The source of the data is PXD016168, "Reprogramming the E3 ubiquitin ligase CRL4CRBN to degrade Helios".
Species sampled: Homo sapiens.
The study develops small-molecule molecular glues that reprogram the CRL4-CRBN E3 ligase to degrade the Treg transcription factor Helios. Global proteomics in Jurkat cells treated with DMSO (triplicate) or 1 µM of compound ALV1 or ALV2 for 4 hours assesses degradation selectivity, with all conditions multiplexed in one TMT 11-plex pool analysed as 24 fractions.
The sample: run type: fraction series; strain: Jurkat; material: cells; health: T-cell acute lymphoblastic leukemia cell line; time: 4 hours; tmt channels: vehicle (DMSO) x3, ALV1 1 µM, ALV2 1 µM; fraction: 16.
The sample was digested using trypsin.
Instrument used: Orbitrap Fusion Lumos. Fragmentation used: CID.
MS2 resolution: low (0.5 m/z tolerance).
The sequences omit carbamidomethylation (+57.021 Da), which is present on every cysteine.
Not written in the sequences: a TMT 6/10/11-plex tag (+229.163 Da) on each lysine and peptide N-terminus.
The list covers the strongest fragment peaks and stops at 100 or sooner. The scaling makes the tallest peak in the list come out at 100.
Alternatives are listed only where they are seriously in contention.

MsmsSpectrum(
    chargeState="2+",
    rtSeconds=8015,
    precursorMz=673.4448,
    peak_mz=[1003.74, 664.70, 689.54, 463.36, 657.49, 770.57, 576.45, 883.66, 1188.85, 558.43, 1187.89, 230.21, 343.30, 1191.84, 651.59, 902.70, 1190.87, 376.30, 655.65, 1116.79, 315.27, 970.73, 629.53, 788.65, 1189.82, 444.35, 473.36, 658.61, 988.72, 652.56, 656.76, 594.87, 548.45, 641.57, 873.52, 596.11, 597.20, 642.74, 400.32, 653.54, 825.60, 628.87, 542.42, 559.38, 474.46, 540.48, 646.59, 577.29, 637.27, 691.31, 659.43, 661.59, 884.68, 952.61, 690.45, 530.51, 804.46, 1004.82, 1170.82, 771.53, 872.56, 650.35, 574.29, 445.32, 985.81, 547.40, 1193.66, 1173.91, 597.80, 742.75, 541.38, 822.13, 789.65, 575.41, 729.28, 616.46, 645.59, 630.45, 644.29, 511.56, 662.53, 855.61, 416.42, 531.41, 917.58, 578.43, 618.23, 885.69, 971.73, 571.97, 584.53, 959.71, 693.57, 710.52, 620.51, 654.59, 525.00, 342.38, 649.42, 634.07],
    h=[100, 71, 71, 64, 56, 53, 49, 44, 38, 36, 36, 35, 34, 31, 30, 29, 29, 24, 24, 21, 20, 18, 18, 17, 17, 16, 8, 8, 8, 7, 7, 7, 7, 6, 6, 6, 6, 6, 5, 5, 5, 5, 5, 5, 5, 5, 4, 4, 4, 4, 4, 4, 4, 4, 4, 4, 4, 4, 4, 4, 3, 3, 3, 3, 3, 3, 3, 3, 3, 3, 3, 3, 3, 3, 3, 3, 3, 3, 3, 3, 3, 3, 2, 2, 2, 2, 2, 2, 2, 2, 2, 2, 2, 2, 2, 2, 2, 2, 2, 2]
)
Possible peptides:
#1 ITNVLLSK	99%
Chemical formula: C56[13C]8H114N12[15N]2O16 | Monoisotopic mass: 1344.8746 Da | Bonds covered: 7 of 7 | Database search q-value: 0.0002 | Protein: DNA-binding protein RFX7 (RFX7, Q2KHR2) | Protein's organism: Homo sapiens | Precursor neutral mass: 1344.875 Da | Order not shown by the fragments: none
Annotated peaks:
- 376.30: y1
- 463.36: y2
- 576.45: y3
- 689.54: y4
- 788.65: y5
- 902.70: y6
- 1003.74: y7
- 343.30: b1
- 444.35: b2
- 558.43: b3
- 657.49: b4
- 770.57: b5
- 883.66: b6
- 970.73: b7
- 540.48: b3-H2O
- 952.61: b7-H2O
- 315.27: a1
- 416.42: a2
- 530.51: a3
- 629.53: a4
- 664.70: prec-H2O 2+
- 577.29: y3 iso1
- 658.61: b4 iso1
- 690.45: y4 iso1
- 789.65: y5 iso1
- 971.73: b7 iso1
- 1004.82: y7 iso1